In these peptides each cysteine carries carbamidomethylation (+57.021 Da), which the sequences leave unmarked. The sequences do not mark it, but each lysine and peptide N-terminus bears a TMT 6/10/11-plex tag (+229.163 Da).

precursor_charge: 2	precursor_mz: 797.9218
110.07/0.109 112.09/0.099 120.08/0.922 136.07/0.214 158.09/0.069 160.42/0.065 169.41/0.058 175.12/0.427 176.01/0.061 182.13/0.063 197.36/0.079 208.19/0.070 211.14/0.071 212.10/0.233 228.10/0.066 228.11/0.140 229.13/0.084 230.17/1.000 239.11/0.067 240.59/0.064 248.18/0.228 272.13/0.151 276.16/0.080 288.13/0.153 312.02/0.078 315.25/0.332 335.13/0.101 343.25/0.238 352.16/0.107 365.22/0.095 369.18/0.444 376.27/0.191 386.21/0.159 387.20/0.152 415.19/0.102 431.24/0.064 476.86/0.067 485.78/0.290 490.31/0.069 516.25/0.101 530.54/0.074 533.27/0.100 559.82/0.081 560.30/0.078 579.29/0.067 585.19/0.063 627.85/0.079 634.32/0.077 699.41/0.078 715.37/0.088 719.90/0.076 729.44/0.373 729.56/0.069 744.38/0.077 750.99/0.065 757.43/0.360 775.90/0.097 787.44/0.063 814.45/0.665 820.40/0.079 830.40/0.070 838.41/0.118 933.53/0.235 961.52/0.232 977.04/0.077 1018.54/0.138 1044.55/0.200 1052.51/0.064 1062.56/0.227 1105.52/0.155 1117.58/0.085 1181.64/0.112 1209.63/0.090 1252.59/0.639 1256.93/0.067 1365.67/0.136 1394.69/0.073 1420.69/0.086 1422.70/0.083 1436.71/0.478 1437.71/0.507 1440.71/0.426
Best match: IFD(-h2o)AVGFTFPNR
Conf.: high
Molecular formula: C74[13C]4H112N17[15N]O18
Matched intensity: 57%
Backbone bonds with an ion: 8 of 11
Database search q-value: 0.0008
Organism: Mus musculus
Stretches of unproven order: D3-V5, P10-N11
Assignments:
* 230.17 = cleaved tag
* 120.08 = F immonium
* 814.45 = b6
* 1252.59 = y11
* 369.18 = y3-NH3
* 175.12 = y1
* 729.44 = a5
* 757.43 = b5
* 315.25 = a1
* 343.25 = b1
* 933.53 = a7
* 212.10 = internal PN
* 961.52 = b7
* 1062.56 = b8
* 1044.55 = b8-H2O
* 386.21 = y3
* 1105.52 = y10
* 272.13 = y2-NH3
* 838.41 = y7
* 1181.64 = a9
* 415.19 = internal FD(-h2o)AV
* 516.25 = y4-NH3
* 533.27 = y4
* 112.09 = R-NH3 immonium
* 1209.63 = b9
* 820.40 = y7-H2O
* 634.32 = y5
* 158.09 = y1-NH3
* 490.31 = b2

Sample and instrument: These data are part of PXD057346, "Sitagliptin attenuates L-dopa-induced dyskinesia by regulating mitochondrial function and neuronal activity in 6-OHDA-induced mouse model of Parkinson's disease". Sample source (organism): Mus musculus. Proteins were cut into peptides with trypsin. For these measurements the instrument was Orbitrap Exploris 240 and fragmentation was done by HCD.